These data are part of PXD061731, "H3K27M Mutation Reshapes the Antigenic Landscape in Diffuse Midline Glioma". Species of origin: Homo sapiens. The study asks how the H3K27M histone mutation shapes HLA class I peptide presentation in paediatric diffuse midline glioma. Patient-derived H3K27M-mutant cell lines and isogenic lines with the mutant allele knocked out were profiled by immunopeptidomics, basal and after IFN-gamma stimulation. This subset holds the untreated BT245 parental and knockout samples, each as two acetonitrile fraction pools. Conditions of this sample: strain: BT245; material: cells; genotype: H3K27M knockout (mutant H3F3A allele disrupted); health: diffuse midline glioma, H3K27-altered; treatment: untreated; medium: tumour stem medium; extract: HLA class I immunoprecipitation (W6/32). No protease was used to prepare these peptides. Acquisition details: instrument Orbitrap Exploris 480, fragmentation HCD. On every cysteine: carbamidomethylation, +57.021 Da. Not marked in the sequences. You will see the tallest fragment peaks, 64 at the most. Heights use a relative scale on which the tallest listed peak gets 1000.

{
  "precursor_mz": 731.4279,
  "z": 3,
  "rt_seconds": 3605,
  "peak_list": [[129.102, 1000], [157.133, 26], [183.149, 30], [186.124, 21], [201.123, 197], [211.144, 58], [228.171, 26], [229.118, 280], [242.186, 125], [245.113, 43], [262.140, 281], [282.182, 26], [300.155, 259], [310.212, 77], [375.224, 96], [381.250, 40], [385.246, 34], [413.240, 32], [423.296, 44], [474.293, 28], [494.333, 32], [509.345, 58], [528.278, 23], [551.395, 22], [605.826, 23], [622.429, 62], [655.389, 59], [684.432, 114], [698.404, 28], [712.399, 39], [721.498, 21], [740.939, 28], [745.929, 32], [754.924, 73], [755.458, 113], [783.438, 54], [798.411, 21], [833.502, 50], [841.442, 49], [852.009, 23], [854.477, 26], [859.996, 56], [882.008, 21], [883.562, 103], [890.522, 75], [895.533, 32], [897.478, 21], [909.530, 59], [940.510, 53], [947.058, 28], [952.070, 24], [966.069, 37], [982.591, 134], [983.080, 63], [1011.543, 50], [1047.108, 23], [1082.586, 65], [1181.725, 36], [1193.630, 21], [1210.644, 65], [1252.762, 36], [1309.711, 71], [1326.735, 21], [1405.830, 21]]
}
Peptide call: VEALNGKEVAAQVKAPLVLKD
Est. probability: 0.99
Mods: none | Formula: C98H170N26O30 | Mass error: +1.9 ppm | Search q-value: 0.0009 | Source protein: Parkinson disease protein 7 (PARK7, Q99497) | Location: 169-189 | Organism: Homo sapiens | Order not shown by the fragments: G6-K7, P16-L17, K20-D21
Interpreted peaks:
| m/z | ion |
|---|---|
| 262.140 | y2 |
| 229.118 | b2 |
| 300.155 | b3 |
| 201.123 | a2 |
| 982.591 | y19++ |
| 242.186 | internal LK |
| 684.432 | y6 |
| 755.458 | y7 |
| 883.562 | y8 |
| 375.224 | y3 |
| 310.212 | internal PLV |
| 890.522 | y17++ |
| 754.924 | b15++ |
| 1309.711 | b13 |
| 1210.644 | b12 |
| 1082.586 | b11 |
| 655.389 | y19+++ |
| 909.530 | b18++ |
| 211.144 | internal PL |
| 859.996 | b17++ |
| 940.510 | b9 |
| 1011.543 | b10 |
| 833.502 | y16++ |
| 841.442 | b8 |
| 423.296 | internal PLVL |
| 245.113 | y2-NH3 |
| 381.250 | internal APLV |
| 712.399 | b7 |
| 966.069 | b19++ |
| 1252.762 | y12 |
| 1181.725 | y11 |
| 385.246 | a4 |
| 413.240 | b4 |
| 745.929 | b15-H2O++ |
| 183.149 | internal PL-CO |
| 474.293 | y4 |
| 947.058 | y18++ |
| 698.404 | y20+++ |
| 740.939 | y14++ |
| 228.171 | internal VK |
| 282.182 | internal APL |
| 605.826 | b12++ |
| 1047.108 | y20++ |
| 551.395 | internal PLVLK |
| 882.008 | y17-NH3++ |
| 186.124 | internal GK |